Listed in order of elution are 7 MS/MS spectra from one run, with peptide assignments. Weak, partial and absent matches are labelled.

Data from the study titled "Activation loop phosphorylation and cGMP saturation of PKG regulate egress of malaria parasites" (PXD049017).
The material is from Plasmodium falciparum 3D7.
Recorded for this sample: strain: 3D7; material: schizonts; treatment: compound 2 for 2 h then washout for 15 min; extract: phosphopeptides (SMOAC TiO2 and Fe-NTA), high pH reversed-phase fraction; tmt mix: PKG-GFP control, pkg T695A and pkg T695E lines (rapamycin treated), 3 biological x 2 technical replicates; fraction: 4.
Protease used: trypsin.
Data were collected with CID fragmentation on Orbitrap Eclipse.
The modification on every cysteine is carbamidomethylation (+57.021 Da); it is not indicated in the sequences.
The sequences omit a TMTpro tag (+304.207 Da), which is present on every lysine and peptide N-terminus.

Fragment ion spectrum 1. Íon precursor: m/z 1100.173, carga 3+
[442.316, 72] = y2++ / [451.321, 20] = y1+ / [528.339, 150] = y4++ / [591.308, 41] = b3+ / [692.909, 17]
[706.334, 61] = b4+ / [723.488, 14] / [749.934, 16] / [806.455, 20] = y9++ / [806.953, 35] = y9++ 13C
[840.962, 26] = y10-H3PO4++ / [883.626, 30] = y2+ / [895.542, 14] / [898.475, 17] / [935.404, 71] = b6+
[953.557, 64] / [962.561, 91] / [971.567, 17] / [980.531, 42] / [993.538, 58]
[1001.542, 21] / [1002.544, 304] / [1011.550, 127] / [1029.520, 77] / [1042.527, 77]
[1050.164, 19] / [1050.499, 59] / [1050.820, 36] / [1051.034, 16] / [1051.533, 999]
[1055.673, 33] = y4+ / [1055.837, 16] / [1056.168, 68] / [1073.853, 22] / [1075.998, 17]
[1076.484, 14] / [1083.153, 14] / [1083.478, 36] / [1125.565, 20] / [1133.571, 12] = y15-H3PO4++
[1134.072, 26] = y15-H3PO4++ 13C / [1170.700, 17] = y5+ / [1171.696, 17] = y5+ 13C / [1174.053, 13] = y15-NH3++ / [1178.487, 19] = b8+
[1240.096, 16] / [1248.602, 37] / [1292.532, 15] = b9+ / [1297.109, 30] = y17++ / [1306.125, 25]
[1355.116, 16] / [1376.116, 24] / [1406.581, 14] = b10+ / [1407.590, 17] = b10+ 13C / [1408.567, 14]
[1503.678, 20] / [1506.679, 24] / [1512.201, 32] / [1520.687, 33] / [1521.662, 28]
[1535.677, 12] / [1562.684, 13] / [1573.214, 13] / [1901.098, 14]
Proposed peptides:
  GNDDNDENNNNS(+79.97)NNNVDGDKK - 99%
Matched intensity: 22%
Backbone bonds with an ion: 11 of 20
Neutral mass: 3297.497 Da

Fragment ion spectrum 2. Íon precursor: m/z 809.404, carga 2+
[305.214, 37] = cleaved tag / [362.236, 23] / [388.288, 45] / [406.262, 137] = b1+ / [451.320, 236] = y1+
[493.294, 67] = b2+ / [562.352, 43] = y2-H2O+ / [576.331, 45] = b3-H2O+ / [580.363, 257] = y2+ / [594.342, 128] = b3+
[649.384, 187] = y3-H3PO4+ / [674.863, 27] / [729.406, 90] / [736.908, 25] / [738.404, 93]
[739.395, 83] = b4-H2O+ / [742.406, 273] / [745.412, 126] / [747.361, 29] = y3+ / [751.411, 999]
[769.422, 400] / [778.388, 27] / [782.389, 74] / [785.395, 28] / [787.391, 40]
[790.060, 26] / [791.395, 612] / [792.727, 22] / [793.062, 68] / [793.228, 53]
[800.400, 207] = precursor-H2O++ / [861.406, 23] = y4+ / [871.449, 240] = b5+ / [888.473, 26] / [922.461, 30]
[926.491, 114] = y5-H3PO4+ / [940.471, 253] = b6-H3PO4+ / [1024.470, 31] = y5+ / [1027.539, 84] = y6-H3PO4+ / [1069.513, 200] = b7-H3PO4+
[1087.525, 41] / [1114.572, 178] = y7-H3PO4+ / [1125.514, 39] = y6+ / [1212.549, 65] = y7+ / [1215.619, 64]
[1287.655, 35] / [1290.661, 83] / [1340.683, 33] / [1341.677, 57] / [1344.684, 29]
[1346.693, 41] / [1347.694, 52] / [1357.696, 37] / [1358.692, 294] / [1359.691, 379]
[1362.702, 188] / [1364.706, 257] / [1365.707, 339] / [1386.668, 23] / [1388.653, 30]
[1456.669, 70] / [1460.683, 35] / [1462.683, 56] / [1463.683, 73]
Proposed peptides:
  TSTYNS(+79.97)EK - 99%
Matched intensity: 33%
Backbone bonds with an ion: 7 of 7
Neutral mass: 1616.793 Da

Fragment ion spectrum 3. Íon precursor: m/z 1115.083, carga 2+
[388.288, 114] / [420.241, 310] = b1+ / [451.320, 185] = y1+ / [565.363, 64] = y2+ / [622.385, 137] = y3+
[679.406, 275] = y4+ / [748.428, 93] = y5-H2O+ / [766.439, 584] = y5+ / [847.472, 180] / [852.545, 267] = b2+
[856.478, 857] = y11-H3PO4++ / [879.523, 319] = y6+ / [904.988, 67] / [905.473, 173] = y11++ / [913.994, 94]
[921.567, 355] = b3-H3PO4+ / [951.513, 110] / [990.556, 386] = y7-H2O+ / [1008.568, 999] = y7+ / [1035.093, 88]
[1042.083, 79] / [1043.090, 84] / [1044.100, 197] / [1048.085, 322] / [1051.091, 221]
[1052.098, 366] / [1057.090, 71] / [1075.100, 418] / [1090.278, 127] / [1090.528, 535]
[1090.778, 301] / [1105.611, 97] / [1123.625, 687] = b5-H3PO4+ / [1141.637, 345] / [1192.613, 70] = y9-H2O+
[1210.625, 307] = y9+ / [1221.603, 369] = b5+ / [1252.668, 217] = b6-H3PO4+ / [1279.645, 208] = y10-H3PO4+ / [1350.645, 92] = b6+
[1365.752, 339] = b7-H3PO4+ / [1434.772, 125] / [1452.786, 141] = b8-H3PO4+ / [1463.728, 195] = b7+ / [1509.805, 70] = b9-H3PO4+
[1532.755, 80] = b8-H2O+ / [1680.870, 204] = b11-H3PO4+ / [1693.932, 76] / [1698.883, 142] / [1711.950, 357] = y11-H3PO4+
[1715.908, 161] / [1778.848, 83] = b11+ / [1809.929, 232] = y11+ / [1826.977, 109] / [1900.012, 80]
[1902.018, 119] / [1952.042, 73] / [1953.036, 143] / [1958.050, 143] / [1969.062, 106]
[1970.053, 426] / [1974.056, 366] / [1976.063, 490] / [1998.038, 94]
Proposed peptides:
  DKS(+79.97)SDEISGGNK - 98%
Matched intensity: 57%
Backbone bonds with an ion: 10 of 11
Neutral mass: 2228.151 Da

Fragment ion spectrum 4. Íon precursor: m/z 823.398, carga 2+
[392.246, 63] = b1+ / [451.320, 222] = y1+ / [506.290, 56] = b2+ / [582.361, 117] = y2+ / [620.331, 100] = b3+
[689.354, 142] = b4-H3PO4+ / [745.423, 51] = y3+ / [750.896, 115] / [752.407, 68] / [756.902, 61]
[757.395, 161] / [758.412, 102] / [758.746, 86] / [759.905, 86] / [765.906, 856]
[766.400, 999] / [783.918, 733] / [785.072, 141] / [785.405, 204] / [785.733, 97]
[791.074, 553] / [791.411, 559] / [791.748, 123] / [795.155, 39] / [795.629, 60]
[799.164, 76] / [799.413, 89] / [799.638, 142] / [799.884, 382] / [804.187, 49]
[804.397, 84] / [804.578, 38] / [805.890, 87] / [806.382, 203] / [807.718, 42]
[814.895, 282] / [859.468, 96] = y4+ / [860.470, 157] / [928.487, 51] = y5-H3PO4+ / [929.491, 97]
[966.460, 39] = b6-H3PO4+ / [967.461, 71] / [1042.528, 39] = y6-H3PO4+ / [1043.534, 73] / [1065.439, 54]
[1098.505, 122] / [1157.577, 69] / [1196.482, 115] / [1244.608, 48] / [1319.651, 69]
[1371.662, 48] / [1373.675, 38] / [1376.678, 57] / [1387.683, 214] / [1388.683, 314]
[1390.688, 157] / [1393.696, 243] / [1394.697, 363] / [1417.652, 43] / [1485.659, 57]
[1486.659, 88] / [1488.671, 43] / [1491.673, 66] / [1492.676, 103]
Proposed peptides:
  SNNS(+79.97)NYMK - 90%
Matched intensity: 10%
Backbone bonds with an ion: 7 of 7
Neutral mass: 1644.781 Da

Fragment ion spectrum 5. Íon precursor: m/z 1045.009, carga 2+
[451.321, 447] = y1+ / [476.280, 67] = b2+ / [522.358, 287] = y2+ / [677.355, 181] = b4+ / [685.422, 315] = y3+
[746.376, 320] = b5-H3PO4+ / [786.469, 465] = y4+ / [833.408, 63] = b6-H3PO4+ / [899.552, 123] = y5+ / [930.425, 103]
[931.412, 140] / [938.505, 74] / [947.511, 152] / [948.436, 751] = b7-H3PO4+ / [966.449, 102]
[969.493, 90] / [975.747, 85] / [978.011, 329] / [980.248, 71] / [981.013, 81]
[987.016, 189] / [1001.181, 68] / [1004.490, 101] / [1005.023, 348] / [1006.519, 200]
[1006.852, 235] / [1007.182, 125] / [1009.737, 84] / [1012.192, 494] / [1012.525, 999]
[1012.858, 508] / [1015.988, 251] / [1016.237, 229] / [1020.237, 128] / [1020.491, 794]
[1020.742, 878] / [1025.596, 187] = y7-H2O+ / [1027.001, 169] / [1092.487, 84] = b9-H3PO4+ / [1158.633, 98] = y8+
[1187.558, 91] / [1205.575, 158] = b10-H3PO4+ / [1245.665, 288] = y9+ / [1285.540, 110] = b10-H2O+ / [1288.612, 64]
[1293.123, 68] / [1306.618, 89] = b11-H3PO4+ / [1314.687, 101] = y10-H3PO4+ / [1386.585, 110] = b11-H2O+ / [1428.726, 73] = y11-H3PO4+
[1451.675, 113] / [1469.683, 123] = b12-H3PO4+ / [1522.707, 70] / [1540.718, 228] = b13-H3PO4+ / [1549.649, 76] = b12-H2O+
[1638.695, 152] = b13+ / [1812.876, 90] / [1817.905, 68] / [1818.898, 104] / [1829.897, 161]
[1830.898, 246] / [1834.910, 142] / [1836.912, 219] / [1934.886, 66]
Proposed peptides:
  GNSNS(+79.97)SDGSITYAK - 80%
  GNSNSSDGS(+79.97)ITYAK - 10%
  GNSNSS(+79.97)DGSITYAK - 5%
These differ only in where the modification sits.
Neutral mass: 2088.003 Da

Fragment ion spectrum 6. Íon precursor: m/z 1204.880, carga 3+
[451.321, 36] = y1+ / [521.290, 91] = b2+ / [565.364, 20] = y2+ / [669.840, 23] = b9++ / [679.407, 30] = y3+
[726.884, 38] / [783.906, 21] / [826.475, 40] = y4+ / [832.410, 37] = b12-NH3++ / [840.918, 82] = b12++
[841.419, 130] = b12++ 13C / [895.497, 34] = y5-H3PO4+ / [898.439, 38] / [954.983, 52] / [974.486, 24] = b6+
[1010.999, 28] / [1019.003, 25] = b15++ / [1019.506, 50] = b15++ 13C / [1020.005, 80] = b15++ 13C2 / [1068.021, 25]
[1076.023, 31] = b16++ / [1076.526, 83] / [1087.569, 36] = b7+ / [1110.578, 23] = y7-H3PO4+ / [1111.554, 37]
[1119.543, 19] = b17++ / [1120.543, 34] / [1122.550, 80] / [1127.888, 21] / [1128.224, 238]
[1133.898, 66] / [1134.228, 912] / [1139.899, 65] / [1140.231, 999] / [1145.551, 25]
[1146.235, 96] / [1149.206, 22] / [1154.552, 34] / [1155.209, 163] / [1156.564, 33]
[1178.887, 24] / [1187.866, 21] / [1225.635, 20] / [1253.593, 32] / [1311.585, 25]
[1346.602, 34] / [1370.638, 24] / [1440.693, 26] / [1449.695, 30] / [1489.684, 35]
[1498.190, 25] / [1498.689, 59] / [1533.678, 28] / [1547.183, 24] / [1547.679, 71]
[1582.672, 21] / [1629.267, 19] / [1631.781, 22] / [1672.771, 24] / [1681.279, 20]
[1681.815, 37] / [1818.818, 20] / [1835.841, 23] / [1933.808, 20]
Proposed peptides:
  TDTHTNIHNINDNIENSS(+79.97)SQS(+79.97)FNNK - 50%
  TDTHTNIHNINDNIENSSS(+79.97)QS(+79.97)FNNK - 15%
  TDTHTNIHNINDNIENSS(+79.97)S(+79.97)QSFNNK - 10%
  TDTHTNIHNINDNIENS(+79.97)SSQS(+79.97)FNNK - 10%
These differ only in where the modification sits.
Neutral mass: 3611.618 Da

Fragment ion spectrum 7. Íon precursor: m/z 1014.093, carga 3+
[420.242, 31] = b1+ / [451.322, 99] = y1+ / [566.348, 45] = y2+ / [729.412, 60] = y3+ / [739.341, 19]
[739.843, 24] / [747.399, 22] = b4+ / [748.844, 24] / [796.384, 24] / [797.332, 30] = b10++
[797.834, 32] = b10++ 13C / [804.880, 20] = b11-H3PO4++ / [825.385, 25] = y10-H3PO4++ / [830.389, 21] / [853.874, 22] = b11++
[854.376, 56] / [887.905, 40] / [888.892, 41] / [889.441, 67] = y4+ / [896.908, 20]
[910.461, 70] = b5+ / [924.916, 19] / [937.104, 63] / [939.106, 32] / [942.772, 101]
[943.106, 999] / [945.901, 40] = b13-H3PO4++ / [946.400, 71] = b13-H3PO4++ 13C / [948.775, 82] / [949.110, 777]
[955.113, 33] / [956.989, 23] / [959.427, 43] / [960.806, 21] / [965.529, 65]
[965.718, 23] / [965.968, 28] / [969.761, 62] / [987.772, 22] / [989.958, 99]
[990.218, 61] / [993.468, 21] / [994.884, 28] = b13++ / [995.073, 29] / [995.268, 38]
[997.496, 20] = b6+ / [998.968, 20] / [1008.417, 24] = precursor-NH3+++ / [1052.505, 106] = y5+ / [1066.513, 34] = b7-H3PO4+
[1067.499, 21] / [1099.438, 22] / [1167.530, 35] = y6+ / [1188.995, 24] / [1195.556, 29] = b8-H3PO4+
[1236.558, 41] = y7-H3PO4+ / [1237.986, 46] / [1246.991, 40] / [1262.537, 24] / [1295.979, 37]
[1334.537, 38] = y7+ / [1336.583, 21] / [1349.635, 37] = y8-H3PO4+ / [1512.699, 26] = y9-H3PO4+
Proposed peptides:
  DVNNYSS(+79.97)EHYLS(+79.97)DYCYDK - 90%
  DVNNYS(+79.97)SEHYLS(+79.97)DYCYDK - 10%
These differ only in where the modification sits.
Matched intensity: 25%
Backbone bonds with an ion: 12 of 17
Neutral mass: 3039.257 Da